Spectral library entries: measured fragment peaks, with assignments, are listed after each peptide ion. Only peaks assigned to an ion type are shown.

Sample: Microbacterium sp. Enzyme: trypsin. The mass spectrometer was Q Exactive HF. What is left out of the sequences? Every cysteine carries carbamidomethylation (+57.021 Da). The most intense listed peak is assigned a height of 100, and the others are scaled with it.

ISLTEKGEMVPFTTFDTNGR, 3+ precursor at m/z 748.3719
159.076(8.7%) [internal GE-CO]
173.128(7.2%) [a(2)]
175.119(46.5%) [y(1)]
187.072(6.6%) [internal GE]
197.128(8.8%) [internal VP]
201.124(21.8%) [b(2)]
215.141(10.7%) [internal LT]
217.081(8.0%) [internal DT]
217.133(100.0%) [internal PF-CO]
221.130(10.0%) [internal FT-CO]
245.128(61.9%) [internal PF]
249.124(10.2%) [internal FT]
296.196(6.5%) [b(3)-H2O]
346.178(34.3%) [y(3)]
397.248(9.3%) [b(4)-H2O]
417.182(8.9%) [internal GEMV]
447.230(69.1%) [y(4)]
562.255(56.4%) [y(5)]
709.327(54.3%) [y(6)]
810.374(64.2%) [y(7)]
858.452(24.0%) [b(8)]
911.420(93.8%) [y(8)]
989.497(42.3%) [b(9)]
1058.493(42.7%) [y(9)]
1088.566(61.0%) [b(10)]
1137.549(13.7%) [y(10)-H2O]
1155.534(98.7%) [y(10)]
Confidence: near certain, 99%